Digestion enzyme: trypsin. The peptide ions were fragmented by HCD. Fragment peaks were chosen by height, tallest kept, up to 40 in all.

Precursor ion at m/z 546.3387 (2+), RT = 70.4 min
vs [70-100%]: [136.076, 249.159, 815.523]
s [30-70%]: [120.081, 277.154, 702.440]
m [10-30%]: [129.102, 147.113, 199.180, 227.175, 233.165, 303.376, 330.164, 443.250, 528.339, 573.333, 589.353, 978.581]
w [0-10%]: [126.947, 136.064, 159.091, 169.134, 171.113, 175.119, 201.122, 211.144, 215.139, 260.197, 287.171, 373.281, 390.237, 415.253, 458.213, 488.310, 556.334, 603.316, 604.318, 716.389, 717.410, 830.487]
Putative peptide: LYLITDLLK (prob. 0.99)
Modifications: none; Monoisotopic mass: 1090.6638 Da; Matched intensity: 74%; Bonds covered: 8 of 8; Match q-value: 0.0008; Precursor neutral mass: 1090.663 Da; Residues whose order the peaks leave open: none
Peak labels:
- y1-H2O, 129.102
- imm(Y), 136.076
- y1, 147.113
- int LI-CO, 199.180
- int IT, 215.139
- int LI, 227.175
- a2, 249.159
- y2, 260.197
- b2, 277.154
- int ITD, 330.164
- y3, 373.281
- b3, 390.237
- int LITD, 443.250
- y4, 488.310
- y5, 589.353
- y6, 702.440
- y7, 815.523
- y8, 978.581